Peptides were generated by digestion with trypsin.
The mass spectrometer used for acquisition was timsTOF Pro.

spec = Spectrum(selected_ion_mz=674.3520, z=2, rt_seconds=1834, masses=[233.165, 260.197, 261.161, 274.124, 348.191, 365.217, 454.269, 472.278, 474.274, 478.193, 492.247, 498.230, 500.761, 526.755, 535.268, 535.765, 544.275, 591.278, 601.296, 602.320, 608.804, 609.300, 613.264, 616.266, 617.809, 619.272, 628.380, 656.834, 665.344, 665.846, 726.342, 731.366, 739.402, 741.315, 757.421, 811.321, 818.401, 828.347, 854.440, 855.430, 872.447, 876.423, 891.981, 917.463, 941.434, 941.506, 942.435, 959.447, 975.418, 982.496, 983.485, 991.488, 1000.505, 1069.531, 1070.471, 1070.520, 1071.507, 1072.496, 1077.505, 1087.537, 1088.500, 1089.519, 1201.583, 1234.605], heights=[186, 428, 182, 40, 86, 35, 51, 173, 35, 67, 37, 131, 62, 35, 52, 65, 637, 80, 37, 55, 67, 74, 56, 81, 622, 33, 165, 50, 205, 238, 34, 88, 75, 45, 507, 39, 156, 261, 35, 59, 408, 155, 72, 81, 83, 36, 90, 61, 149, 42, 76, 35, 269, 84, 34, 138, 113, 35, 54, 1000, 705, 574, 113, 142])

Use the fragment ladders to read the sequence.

Since the precursor at m/z 674.3520 has charge 2+, its neutral mass is 1346.689 Da.

The y ladder begins at 19.018 (water plus a proton) and is read from the C-terminus:
y2 260.197: +241.179 = a gap that fits K + L/I (order open)
y4 472.278: +212.081 = a gap that fits D + P (order open)
y5 628.380: +156.102 = R
y6 757.421: +129.041 = E
y7 872.447: +115.026 = D
y8 1000.505: +128.058 = Q
y9 1087.537: +87.032 = S
y10 1234.605: +147.068 = F
Step from the last y ion to MH+: 113.09 = L/I

Start at 1.007 (a proton) and follow the b series from the N-terminus:
b2 261.161: +260.154 = a gap that fits F + L/I (order open)
b3 348.191: +87.030 = S
b5 591.278: +243.087 = a gap that fits D + Q, or E + N, or G + W (order open)
b7 876.423: +285.145 = a gap that fits E + R, or V + W (order open)
b9 1088.500: +212.077 = a gap that fits D + P (order open)
b10 1201.583: +113.083 = L/I
Step from the final b ion to the whole peptide (MH+ - H2O): 128.10 = K

The steps fix LFSQDER<212.077>LK, where a mass stands for residues that they leave open. Read L as L or I.

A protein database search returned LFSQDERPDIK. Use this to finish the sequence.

PD accounts for the 212.077 gap (calc. 212.080).
Its calculated mass is 1346.683 Da, and the precursor gives 1346.689.

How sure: confident, 99%
Labelled peaks: 233.165 a2; 260.197 y2; 261.161 b2; 348.191 b3; 454.269 y4-H2O; 472.278 y4; 478.193 internal-FSQD; 492.247 y8-NH3^2+; 498.230 internal-DERP; 500.761 y8^2+; 535.268 y9-H2O^2+; 535.765 y9-NH3^2+; 544.275 y9^2+; 591.278 b5; 601.296 b10^2+; 608.804 y10-H2O^2+; 609.300 y10-NH3^2+; 617.809 y10^2+; 628.380 y5; 665.344 precursor-H2O^2+; 665.846 precursor-H2O^2+ iso1; 739.402 y6-H2O; 757.421 y6; 854.440 y7-H2O; 855.430 y7-NH3; 872.447 y7; 876.423 b7; 982.496 y8-H2O; 983.485 y8-NH3; 1000.505 y8; 1069.531 y9-H2O; 1070.520 y9-NH3; 1087.537 y9; 1088.500 b9; 1201.583 b10; 1234.605 y10